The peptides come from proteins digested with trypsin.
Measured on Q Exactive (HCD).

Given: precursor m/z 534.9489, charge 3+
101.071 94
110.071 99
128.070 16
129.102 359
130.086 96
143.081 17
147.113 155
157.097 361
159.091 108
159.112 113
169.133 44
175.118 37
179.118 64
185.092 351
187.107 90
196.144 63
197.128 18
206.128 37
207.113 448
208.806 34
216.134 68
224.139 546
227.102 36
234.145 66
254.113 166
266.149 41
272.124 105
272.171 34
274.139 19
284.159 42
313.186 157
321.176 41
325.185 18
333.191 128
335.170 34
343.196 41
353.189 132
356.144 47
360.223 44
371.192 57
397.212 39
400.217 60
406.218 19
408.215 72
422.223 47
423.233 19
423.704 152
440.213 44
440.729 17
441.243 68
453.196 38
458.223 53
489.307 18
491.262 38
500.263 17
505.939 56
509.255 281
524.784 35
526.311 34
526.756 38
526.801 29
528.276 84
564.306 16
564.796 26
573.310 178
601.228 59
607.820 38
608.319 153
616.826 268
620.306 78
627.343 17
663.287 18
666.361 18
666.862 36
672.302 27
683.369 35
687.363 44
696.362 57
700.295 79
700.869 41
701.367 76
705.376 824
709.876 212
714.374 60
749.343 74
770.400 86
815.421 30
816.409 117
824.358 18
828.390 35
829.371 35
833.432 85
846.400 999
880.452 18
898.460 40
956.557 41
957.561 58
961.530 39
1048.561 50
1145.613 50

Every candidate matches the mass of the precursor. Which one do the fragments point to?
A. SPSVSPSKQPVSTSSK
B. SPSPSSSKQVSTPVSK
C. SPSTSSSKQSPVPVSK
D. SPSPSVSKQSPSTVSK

Answer: A
Matched b and y ions per candidate: 23 for A, 7 for B, 6 for C and 14 for D.

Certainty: 0.99
Interpreted peaks: y1 = 147.113; y2 = 234.145; y3 = 321.176; y4 = 422.223; y5 = 509.255; y6 = 608.319; y7 = 705.376; y7++ = 353.189; y8 = 833.432; y9 = 961.530; y10 = 1048.561; y10++ = 524.784; y11 = 1145.613; y11++ = 573.310; y12++ = 616.826; y13++ = 666.361; y14++ = 709.876; y15+++ = 505.939; b2 = 185.092; b3 = 272.124; b4 = 371.192; b5 = 458.223; b8 = 770.400; b9 = 898.460; y1-H2O = 129.102; y1-NH3 = 130.086; y2-H2O = 216.134; y7-H2O = 687.363; y8-H2O = 815.421; y8-NH3 = 816.409; y8-H2O++ = 408.215; y11-H2O++ = 564.306; y11-NH3++ = 564.796; y12-H2O++ = 607.820; y14-H2O++ = 700.869; y14-NH3++ = 701.367; b3-H2O = 254.113; b5-H2O = 440.213; b9-H2O = 880.452; b9-H2O++ = 440.729; a2 = 157.097; a4 = 343.196; int SV-CO = 159.112; int PV-CO = 169.133; int SV = 187.107; int PV = 197.128; int PSV-H2O = 266.149; int SVS = 274.139; int PSV = 284.159; int PSK = 313.186; int QPV = 325.185; int SPSK = 400.217; int PSKQ = 441.243; imm Q = 101.071